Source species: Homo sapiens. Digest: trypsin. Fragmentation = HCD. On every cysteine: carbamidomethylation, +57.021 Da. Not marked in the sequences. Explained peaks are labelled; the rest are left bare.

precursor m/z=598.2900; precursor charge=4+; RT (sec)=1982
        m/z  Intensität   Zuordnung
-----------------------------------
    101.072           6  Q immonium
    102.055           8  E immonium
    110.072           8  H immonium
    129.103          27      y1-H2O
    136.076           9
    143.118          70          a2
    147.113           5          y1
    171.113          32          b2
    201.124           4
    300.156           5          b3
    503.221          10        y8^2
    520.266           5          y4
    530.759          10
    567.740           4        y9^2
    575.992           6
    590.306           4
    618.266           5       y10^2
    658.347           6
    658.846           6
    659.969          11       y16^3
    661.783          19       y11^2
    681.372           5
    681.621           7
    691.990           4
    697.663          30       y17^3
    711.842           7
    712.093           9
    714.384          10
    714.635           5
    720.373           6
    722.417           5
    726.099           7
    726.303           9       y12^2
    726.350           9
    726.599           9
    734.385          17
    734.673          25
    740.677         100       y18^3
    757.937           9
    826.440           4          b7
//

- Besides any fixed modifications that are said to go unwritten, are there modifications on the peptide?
  No, none.

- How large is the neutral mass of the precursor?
  2389.131 Da [(m/z − 1.00728) × 4].

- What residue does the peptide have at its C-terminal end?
  That is lysine (K).

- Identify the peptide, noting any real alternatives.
  1. AVELERQIESTETSCHGCRK, probability 90%